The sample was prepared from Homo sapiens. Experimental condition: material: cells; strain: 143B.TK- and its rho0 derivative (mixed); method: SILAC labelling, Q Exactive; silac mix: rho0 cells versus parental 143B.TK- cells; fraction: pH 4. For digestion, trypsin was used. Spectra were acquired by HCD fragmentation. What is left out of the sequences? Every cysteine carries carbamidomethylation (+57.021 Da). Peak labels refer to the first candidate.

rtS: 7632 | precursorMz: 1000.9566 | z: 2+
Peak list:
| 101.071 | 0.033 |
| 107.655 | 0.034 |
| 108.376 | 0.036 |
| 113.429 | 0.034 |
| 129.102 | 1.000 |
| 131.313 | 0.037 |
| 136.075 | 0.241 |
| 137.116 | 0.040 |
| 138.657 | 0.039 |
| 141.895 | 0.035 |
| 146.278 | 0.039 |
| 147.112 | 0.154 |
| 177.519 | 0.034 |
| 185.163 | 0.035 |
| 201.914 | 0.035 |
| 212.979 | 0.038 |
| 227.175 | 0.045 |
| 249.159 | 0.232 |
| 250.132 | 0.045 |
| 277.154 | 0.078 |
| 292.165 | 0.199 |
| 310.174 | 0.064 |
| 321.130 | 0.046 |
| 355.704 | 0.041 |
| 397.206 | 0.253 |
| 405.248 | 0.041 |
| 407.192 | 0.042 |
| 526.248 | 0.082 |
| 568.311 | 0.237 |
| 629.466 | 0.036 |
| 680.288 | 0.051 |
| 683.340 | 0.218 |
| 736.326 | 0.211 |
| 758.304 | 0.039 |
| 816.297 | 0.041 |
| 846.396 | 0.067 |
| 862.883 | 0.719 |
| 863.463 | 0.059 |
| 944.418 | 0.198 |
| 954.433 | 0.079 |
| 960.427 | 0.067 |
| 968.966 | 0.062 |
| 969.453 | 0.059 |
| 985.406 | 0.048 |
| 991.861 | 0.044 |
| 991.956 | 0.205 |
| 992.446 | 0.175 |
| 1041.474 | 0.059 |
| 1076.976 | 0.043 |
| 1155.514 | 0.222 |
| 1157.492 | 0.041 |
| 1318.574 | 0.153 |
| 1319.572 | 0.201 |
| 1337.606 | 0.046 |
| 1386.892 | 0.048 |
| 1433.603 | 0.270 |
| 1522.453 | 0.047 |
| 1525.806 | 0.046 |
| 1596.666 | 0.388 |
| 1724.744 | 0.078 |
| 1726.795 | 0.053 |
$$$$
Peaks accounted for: 147.112 (y1), 310.174 (y2), 397.206 (y3), 526.248 (y4), 954.433 (y8), 1041.474 (y9), 1155.514 (y10), 1318.574 (y11), 1433.603 (y12), 1596.666 (y13), 1724.744 (y14), 862.883 (y14++), 944.418 (y15++), 277.154 (b2), 405.248 (b3), 568.311 (b4), 683.340 (b5), 846.396 (b6), 129.102 (y1-H2O), 292.165 (y2-H2O), 249.159 (a2), 991.956 (precursor-H2O++), 992.446 (precursor-NH3++), 407.192 (int. KYD), 136.075 (Imm-Y), 1319.572 (y11 M+1)
Possible identities:
#1 LYKYDYNSGEELESYK [very strong, 99%]
Molecular formula: C91H129N19O32; Calculated monoisotopic mass: 1999.9051 Da; Source protein: Serine-threonine kinase receptor-associated protein (STRAP, Q9Y3F4); Residues: 247-262; Taxon: Homo sapiens; Residues whose order the peaks leave open: G9-L12